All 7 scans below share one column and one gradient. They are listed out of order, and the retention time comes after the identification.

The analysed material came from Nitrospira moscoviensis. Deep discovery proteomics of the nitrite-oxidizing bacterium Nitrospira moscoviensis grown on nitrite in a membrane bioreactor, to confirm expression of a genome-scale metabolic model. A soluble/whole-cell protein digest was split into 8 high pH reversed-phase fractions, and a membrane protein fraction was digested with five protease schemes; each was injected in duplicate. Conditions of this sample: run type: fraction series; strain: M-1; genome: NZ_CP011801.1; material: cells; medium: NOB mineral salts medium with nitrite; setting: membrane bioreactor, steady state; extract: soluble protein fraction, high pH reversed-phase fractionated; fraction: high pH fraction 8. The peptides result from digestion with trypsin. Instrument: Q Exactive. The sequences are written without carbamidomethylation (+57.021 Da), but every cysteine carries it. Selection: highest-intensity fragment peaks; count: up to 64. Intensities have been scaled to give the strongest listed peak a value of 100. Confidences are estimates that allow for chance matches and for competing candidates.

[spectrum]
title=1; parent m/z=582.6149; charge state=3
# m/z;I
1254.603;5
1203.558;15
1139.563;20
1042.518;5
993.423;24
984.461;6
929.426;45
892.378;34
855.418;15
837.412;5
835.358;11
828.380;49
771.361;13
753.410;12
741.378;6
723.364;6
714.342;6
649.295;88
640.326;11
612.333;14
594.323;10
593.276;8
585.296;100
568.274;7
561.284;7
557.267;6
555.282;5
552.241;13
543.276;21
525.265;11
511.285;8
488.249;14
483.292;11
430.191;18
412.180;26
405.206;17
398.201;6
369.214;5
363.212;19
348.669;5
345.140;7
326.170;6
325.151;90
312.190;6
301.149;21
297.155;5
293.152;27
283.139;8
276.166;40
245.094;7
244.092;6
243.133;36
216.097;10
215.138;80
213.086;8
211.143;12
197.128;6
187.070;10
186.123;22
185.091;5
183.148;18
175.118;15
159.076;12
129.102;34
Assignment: IEGKDPLTGGEPM[+15.9949]ETR
P(correct): 99%
Next best: none close
Labelled peaks: 175.118 [y1]; 276.166 [y2]; 405.206 [y3]; 552.241 [y4]; 649.295 [y5]; 325.151 [y5 2+]; 835.358 [y7]; 892.378 [y8]; 993.423 [y9]; 1203.558 [y11]; 243.133 [b2]; 543.276 [b5]; 640.326 [b6]; 753.410 [b7]; 585.296 [y5-CH4SO]; 293.152 [y5-CH4SO 2+]; 714.342 [y6-CH4SO]; 771.361 [y7-CH4SO]; 828.380 [y8-CH4SO]; 929.426 [y9-CH4SO]; 1042.518 [y10-CH4SO]; 1139.563 [y11-CH4SO]; 593.276 [y11-H2O 2+]; 525.265 [b5-H2O]; 215.138 [a2]; 612.333 [a6]; 561.284 [p-CH4SO 3+]; 159.076 [int TG]; 183.148 [int PL-CO]; 185.091 [int DP-CO]; 186.123 [int GK]; 187.070 [int EG]; 211.143 [int PL]; 213.086 [int DP]; 216.097 [int TGG]; 244.092 [int GGE]; 245.094 [int PM[+15.9949]]; 301.149 [int GKD]; 312.190 [int PLT]; 326.170 [int DPL]; 345.140 [int TGGE]; 369.214 [int PLTG]; 398.201 [int GKDP]; 430.191 [int EGKD]
Elution time: 31.6 minutes

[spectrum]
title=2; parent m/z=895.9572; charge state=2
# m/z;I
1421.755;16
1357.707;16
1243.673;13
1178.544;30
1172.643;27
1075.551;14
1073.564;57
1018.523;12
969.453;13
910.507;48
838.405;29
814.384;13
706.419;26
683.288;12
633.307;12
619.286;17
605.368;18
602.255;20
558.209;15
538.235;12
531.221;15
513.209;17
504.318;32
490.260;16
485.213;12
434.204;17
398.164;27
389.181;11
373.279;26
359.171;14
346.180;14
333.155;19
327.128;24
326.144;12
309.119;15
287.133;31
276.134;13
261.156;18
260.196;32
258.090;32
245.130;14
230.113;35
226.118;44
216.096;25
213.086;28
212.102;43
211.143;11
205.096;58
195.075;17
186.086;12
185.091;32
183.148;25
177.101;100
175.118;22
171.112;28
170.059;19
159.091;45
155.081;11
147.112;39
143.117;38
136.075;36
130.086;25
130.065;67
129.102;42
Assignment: GFQTNAVYGFTTMLLK
P(correct): 99%
Next best: none close
Labelled peaks: 147.112 [y1]; 260.196 [y2]; 373.279 [y3]; 504.318 [y4]; 605.368 [y5]; 706.419 [y6]; 910.507 [y8]; 1073.564 [y9]; 1172.643 [y10]; 1243.673 [y11]; 1357.707 [y12]; 205.096 [b2]; 333.155 [b3]; 434.204 [b4]; 619.286 [b6]; 129.102 [y1-H2O]; 130.086 [y1-NH3]; 531.221 [b5-NH3]; 602.255 [b6-NH3]; 177.101 [a2]; 287.133 [int TNA]; 346.180 [int TML]; 136.075 [immonium Y]
Elution time: 100.3 minutes

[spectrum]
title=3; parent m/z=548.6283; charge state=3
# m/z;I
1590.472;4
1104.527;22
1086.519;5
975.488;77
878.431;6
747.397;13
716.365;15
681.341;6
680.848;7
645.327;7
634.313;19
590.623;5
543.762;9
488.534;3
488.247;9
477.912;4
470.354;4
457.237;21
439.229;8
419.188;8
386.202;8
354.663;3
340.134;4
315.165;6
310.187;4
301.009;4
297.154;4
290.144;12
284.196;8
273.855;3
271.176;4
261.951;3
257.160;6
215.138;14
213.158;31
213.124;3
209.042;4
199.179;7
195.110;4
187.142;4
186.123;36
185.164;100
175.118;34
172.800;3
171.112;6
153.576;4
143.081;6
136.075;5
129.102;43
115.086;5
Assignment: LVAAGKEPMLSKEDR
P(correct): 99%
Next best: none close
Labelled peaks: 175.118 [y1]; 290.144 [y2]; 419.188 [y3]; 634.313 [y5]; 747.397 [y6]; 878.431 [y7]; 975.488 [y8]; 488.247 [y8 2+]; 1104.527 [y9]; 645.327 [y11 2+]; 680.848 [y12 2+]; 716.365 [y13 2+]; 477.912 [y13 3+]; 213.158 [b2]; 284.196 [b3]; 1086.519 [y9-H2O]; 543.762 [y9-H2O 2+]; 185.164 [a2]; 115.086 [int AA-CO]; 143.081 [int AA]; 171.112 [int VA]; 186.123 [int GK]; 257.160 [int AGK]; 297.154 [int GKE-H2O]; 315.165 [int GKE]; 386.202 [int AGKE]
Elution time: 24.7 minutes

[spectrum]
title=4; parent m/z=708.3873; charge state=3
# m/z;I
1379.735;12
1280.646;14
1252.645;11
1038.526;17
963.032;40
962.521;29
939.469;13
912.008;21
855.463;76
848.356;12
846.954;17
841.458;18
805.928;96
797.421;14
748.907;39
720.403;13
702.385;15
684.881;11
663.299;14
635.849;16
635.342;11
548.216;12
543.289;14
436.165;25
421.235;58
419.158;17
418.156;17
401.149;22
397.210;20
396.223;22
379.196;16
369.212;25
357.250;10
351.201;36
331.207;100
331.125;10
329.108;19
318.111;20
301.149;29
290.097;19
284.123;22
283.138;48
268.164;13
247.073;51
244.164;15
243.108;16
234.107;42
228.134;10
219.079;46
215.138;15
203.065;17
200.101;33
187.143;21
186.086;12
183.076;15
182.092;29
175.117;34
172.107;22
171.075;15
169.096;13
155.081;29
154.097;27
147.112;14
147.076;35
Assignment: QATIVNGAVTIVDAARPDGVR
P(correct): 99%
Next best: none close
Labelled peaks: 175.117 [y1]; 331.207 [y3]; 543.289 [y5]; 841.458 [y8]; 421.235 [y8 2+]; 635.342 [y12 2+]; 684.881 [y13 2+]; 720.403 [y14 2+]; 748.907 [y15 2+]; 805.928 [y16 2+]; 855.463 [y17 2+]; 912.008 [y18 2+]; 962.521 [y19 2+]; 200.101 [b2]; 301.149 [b3]; 939.469 [y9-NH3]; 1038.526 [y10-NH3]; 1252.645 [y12-NH3]; 797.421 [y16-NH3 2+]; 846.954 [y17-NH3 2+]; 182.092 [b2-H2O]; 183.076 [b2-NH3]; 283.138 [b3-H2O]; 284.123 [b3-NH3]; 396.223 [b4-H2O]; 397.210 [b4-NH3]; 172.107 [a2]; 702.385 [p-H2O 3+]; 187.143 [int TI-CO]; 215.138 [int TI]; 228.134 [int GAV]; 243.108 [int NGA]; 635.849 [y12 2+ isotope]
Elution time: 70.4 minutes

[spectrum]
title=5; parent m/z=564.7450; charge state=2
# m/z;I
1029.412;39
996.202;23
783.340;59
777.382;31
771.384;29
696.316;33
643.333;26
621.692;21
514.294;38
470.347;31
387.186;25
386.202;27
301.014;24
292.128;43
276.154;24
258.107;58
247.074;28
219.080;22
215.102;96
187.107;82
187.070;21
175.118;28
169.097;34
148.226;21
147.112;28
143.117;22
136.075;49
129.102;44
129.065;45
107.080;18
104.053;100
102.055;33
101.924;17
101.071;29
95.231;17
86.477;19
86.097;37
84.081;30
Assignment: VDMSEYQEK
P(correct): 99%
Next best: none close
Labelled peaks: 147.112 [y1]; 276.154 [y2]; 696.316 [y5]; 783.340 [y6]; 1029.412 [y8]; 215.102 [b2]; 129.102 [y1-H2O]; 386.202 [y3-H2O]; 387.186 [y3-NH3]; 187.107 [a2]; 219.080 [int MS]; 247.074 [int DM]; 258.107 [int QE]; 292.128 [int YQ]; 84.081 [immonium K-NH3]; 101.071 [immonium Q]; 102.055 [immonium E]; 104.053 [immonium M]; 136.075 [immonium Y]
Elution time: 29.4 minutes

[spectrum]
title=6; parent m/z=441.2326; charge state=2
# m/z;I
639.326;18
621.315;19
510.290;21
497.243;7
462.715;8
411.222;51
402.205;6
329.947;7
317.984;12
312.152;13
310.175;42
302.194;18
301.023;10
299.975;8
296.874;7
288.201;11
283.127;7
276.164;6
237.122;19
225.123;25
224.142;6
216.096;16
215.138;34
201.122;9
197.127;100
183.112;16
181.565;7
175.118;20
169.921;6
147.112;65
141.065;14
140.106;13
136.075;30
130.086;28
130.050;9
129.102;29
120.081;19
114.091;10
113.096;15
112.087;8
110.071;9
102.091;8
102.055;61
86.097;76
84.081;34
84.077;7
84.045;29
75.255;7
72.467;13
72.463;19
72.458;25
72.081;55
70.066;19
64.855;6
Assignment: ELEVTYK
P(correct): 99%
Next best: none close
Labelled peaks: 147.112 [y1]; 310.175 [y2]; 411.222 [y3]; 510.290 [y4]; 639.326 [y5]; 129.102 [y1-H2O]; 130.086 [y1-NH3]; 225.123 [b2-H2O]; 102.055 [a1]; 215.138 [a2]; 183.112 [int VT-H2O]; 201.122 [int VT]; 72.081 [immonium V]; 84.045 [immonium E-H2O]; 84.081 [immonium K-NH3]; 86.097 [immonium L/I]; 136.075 [immonium Y]
Elution time: 27.9 minutes

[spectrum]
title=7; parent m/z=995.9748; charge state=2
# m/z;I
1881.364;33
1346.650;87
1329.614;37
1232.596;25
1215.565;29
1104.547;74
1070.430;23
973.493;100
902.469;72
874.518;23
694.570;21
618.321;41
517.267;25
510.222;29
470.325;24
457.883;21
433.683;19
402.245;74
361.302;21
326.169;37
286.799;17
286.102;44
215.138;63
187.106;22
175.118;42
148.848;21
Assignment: ELTDSVNQMAGNLTDQVR
P(correct): 99%
Next best: none close
Labelled peaks: 175.118 [y1]; 402.245 [y3]; 517.267 [y4]; 618.321 [y5]; 902.469 [y8]; 973.493 [y9]; 1104.547 [y10]; 1232.596 [y11]; 1346.650 [y12]; 1215.565 [y11-NH3]; 1329.614 [y12-NH3]; 326.169 [b3-H2O]; 215.138 [a2]; 187.106 [int SV]
Elution time: 76.9 minutes